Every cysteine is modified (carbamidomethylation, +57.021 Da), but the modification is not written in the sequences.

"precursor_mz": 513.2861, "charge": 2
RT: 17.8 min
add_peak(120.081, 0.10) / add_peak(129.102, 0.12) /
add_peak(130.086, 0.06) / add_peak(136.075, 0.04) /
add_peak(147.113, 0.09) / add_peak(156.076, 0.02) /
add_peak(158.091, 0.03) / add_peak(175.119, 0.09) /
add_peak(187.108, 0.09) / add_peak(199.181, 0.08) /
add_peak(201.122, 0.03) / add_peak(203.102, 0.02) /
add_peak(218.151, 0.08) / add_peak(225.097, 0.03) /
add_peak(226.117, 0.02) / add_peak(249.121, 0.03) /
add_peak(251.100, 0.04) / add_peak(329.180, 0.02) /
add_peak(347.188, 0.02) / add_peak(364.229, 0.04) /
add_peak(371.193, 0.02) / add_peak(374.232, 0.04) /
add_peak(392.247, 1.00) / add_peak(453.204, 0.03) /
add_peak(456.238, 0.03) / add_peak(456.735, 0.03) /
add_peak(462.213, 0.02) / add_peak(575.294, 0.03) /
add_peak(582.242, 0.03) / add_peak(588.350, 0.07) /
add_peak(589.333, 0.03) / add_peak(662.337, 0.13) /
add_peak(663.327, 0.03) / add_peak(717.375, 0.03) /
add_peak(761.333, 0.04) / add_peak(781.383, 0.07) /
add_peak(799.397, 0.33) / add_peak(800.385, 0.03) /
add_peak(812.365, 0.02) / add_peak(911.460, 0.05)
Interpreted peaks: y1-H2O+ (129.10), y1-NH3+ (130.09), y1+ (147.11), a2+ (199.18), y2-NH3+ (201.12), y2+ (218.15), y3-H2O+ (329.18), y3+ (347.19), b3+ (364.23), internal-HSLD (453.20), y8++ (456.74), y4+ (462.21), y5+ (575.29), y6+ (662.34), y7-H2O+ (781.38), y7+ (799.40)
Leading candidate: LLHSLDQ(deam)AK
Assignment confidence: 99%
Calculated mass: 1024.5553 Da; Cleavages seen: 8 of 8; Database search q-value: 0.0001; Protein: Laminin subunit alpha-5 (LAMA5, O15230); Neutral mass: 1024.558 Da

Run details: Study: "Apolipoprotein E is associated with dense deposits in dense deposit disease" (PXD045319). Taxonomy: Homo sapiens. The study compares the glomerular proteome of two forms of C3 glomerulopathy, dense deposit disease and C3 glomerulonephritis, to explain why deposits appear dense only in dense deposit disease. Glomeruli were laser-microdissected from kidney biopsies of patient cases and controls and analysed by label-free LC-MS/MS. The sample: material: laser-microdissected glomeruli (FFPE kidney biopsy). For digestion, trypsin was used.